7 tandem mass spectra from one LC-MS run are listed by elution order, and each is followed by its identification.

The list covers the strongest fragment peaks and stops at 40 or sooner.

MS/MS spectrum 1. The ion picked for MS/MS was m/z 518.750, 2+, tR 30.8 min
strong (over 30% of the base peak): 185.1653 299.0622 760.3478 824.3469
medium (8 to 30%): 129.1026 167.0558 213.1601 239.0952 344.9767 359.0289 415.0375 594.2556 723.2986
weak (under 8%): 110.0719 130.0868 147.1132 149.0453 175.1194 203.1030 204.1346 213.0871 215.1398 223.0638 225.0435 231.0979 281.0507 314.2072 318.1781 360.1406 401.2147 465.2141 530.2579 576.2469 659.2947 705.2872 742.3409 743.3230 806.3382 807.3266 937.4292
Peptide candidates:
1. VITEEM[Oxidation]NGK - 0.90
Taxon: Homo sapiens
Assignments: {"y_1": 147.11, "y_2": 204.13, "y_3": 318.18, "y_4": 465.21, "y_5": 594.26, "y_6": 723.30, "y_7": 824.35, "y_8": 937.43, "b_2": 213.16, "b_3": 314.21, "y_1-18": 129.10, "y_1-17": 130.09, "y_4-64": 401.21, "y_5-64": 530.26, "y_5-18": 576.25, "y_6-18": 705.29, "y_7-64": 760.35, "y_7-18": 806.34, "y_7-17": 807.33, "a_2": 185.17, "int(TE-28)": 203.10, "int(TE-18)": 213.09, "int(IT)": 215.14, "int(TE)": 231.10, "int(TEE)": 360.14}

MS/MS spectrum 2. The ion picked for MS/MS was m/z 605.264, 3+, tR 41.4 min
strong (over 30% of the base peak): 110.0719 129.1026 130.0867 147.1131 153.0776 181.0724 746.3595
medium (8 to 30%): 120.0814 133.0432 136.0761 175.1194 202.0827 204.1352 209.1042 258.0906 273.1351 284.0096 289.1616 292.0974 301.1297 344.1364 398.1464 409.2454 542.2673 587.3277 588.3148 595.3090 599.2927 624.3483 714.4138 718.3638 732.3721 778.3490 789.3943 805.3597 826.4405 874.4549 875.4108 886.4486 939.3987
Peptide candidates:
1. [Carbamyl]-HYAHTDC[Carbamidomethyl]PGHADYVK - 0.99
Taxon: Homo sapiens
Assignments: {"y_1": 147.11, "y_3": 409.25, "y_5": 595.31, "y_6": 732.37, "y_7": 789.39, "y_8": 886.45, "b_1": 181.07, "b_2": 344.14, "y_1-18": 129.10, "y_1-17": 130.09, "a_1": 153.08, "int(AH)": 209.10, "int(C[Carbamidomethyl]P)": 258.09, "H immonium": 110.07, "C(cam) immonium": 133.04, "Y immonium": 136.08}

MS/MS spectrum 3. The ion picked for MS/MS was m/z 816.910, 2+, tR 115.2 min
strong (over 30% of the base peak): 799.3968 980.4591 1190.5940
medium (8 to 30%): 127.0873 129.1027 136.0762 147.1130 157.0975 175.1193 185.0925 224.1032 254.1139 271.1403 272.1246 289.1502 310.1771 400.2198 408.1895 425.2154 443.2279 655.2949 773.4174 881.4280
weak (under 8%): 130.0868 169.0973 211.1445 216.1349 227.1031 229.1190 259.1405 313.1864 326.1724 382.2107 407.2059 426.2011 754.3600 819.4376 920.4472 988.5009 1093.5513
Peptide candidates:
1. SPSK[Carbamyl]PLPEVTDEYK - 0.90
2. [Carbamyl]-SPSKPLPEVTDEYK - 0.10
Taxon: Homo sapiens
Assignments (top candidate): {"y_1": 147.11, "y_2": 310.18, "y_5": 655.29, "y_6": 754.36, "y_8": 980.46, "y_9": 1093.55, "y_10": 1190.59, "b_2": 185.09, "b_3": 272.12, "b_4": 443.23, "y_1-18": 129.10, "y_1-17": 130.09, "b_3-18": 254.11, "b_4-18": 425.22, "b_4-17": 426.20, "a_2": 157.10, "int(PL)": 211.14, "int(PE)": 227.10, "int(EV)": 229.12, "int(SK[Carbamyl])": 259.14, "int(PEV)": 326.17, "Y immonium": 136.08}

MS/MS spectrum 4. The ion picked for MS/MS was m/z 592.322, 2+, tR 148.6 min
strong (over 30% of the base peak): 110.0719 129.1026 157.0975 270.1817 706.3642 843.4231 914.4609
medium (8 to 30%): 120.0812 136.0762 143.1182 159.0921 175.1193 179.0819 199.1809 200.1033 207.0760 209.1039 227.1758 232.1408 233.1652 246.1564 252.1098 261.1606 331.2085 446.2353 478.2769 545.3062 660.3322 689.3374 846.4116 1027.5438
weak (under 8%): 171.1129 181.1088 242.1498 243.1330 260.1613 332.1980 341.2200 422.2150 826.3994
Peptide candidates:
1. [Carbamyl]-ILAHNNFVGR - 0.99
Assignments: {"y_1": 175.12, "y_2": 232.14, "y_3": 331.21, "y_7": 843.42, "y_7^2+": 422.22, "y_8": 914.46, "y_9": 1027.54, "b_1": 157.10, "b_2": 270.18, "b_3": 341.22, "b_4": 478.28, "b_6": 706.36, "y_7-17": 826.40, "b_6-17": 689.34, "a_1": 129.10, "int(AH-28)": 181.11, "int(AH)": 209.10, "int(HN)": 252.11, "H immonium": 110.07, "F immonium": 120.08}

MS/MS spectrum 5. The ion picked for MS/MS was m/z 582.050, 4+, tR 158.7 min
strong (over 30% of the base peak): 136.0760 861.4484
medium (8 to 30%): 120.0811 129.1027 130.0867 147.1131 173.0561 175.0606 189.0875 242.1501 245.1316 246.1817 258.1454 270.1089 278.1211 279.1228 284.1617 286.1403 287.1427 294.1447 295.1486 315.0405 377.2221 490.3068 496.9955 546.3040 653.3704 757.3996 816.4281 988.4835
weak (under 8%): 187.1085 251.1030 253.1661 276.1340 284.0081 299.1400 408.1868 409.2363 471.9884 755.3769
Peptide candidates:
1. LRFEPAGRPESPGDYYLMVK - 0.90
Taxon: Homo sapiens
Assignments: {"y_1": 147.11, "y_2": 246.18, "y_3": 377.22, "y_4": 490.31, "y_5": 653.37, "y_6": 816.43, "y_8": 988.48, "b_4": 546.30, "b_14^2+": 755.38, "y_1-18": 129.10, "y_1-17": 130.09, "b_2-17": 253.17, "int(GD)": 173.06, "int(LM)": 245.13, "int(PGD)": 270.11, "F immonium": 120.08, "Y immonium": 136.08}

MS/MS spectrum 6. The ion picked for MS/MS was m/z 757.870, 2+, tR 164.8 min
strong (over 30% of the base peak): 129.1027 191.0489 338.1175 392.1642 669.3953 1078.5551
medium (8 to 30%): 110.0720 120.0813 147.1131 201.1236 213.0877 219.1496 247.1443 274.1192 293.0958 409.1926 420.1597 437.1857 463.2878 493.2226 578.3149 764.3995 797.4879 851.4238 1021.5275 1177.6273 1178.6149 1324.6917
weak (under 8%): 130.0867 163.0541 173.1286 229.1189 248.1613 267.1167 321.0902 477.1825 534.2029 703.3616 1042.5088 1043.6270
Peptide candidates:
1. [Carbamyl]-M[Oxidation]FVGGLSWDTSKK - 0.99
Taxon: Homo sapiens
Assignments: {"y_1": 147.11, "y_4": 463.29, "y_5": 578.31, "y_6": 764.40, "y_7": 851.42, "y_9": 1021.53, "y_10": 1078.56, "y_11": 1177.63, "y_12": 1324.69, "b_1": 191.05, "b_2": 338.12, "b_3": 437.19, "y_1-18": 129.10, "y_1-17": 130.09, "b_2-64": 274.12, "a_1": 163.05, "a_3": 409.19, "int(LS-28)": 173.13, "int(LS)": 201.12, "int(FV-28)": 219.15, "int(FV)": 247.14, "F immonium": 120.08}

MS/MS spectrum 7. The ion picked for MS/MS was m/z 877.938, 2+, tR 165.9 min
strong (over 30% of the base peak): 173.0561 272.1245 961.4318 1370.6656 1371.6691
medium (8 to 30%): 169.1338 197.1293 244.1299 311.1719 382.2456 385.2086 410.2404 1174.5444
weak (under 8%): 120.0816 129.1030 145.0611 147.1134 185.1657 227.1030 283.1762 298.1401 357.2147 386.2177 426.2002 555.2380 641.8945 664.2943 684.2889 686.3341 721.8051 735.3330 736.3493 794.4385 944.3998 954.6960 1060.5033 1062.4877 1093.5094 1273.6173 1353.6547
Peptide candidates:
1. [Carbamyl]-EVIPVNVPEAQEEMK - 0.99
Taxon: Homo sapiens
Assignments: {"y_1": 147.11, "y_5": 664.29, "y_6": 735.33, "y_8": 961.43, "y_9": 1060.50, "y_10": 1174.54, "y_11": 1273.62, "y_12": 1370.67, "b_1": 173.06, "b_2": 272.12, "b_3": 385.21, "b_7": 794.44, "y_1-18": 129.10, "y_8-17": 944.40, "a_1": 145.06, "a_2": 244.13, "a_3": 357.21, "int(PV-28)": 169.13, "int(PV)": 197.13, "int(PE)": 227.10, "int(PEA)": 298.14, "int(PVN)": 311.17, "int(PVNV)": 410.24, "int(PEAQ)": 426.20, "int(PEAQE)": 555.24, "int(PEAQEE)": 684.29, "y_12 M+1": 1371.67}

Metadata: The specimen is from Homo sapiens. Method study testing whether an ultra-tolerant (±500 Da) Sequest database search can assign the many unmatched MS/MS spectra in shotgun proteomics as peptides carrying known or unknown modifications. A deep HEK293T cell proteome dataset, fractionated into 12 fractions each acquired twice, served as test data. HEK293T cell lysate digested and fractionated offline into 12 fractions; each fraction analysed by LC-MS/MS on a Q Exactive in duplicate (A/B). Conditions of this sample: strain: HEK293T; material: cells; method: Q Exactive, data-dependent MS/MS. Protein cleavage by trypsin. Which fragmentation method? HCD.